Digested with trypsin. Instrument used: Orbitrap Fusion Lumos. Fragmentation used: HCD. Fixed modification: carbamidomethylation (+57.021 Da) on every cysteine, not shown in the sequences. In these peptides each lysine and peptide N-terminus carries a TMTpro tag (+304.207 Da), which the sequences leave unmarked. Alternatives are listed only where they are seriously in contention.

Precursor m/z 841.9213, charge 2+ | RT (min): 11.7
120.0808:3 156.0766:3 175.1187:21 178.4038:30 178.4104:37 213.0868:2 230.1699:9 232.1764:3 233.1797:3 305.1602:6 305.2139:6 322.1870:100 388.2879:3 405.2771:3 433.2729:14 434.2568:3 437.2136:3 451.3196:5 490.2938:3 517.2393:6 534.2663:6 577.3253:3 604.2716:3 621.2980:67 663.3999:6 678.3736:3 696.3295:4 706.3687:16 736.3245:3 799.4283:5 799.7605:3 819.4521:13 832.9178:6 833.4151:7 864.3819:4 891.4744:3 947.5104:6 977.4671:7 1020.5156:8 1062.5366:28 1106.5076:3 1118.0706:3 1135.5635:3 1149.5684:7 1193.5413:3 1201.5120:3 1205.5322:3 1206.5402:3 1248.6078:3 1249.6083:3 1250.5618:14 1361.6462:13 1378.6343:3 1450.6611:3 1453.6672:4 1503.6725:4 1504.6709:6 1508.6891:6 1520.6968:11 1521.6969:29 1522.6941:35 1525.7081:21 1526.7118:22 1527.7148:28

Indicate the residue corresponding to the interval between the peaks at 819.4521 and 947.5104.
Observed difference: 128.0583. Matching residue: glutamine (Q). Residue mass: 128.0586.

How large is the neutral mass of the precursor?
From (m/z − 1.00728) × 2 we get 1681.828 Da.

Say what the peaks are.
{"y1 +R": 175.1187, "y2 +F": 322.1870, "y3 +D": 437.2136, "y4 +P": 534.2663, "y5 +S": 621.2980, "y6 +D": 736.3245, "y7 +Q": 864.3819, "y8 +I": 977.4671, "y9 +E": 1106.5076, "y10 +S": 1193.5413, "y11 +G": 1250.5618, "b1 +Q": 433.2729, "b2 +G": 490.2938, "b3 +S": 577.3253, "b4 +E": 706.3687, "b5 +I": 819.4521, "b6 +Q": 947.5104, "b7 +D": 1062.5366, "b8 +S": 1149.5684, "b10 +PD": 1361.6462, "y2-NH3": 305.1602, "y4-NH3": 517.2393, "y5-NH3": 604.2716, "a1": 405.2771, "a4": 678.3736, "precursor-H2O 2+": 832.9178, "internal PD": 213.0868, "imm(F)": 120.0808, "whole tag": 305.2139, "precursor-H2O 2+ iso1": 833.4151}

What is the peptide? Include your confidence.
QGSEIQDSPDFR
Certainty: 0.99

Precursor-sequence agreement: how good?
+2.9 ppm, based on a calculated m/z of 841.9189.

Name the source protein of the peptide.
Palladin (PALLD, Q8WX93), residues 477 to 488.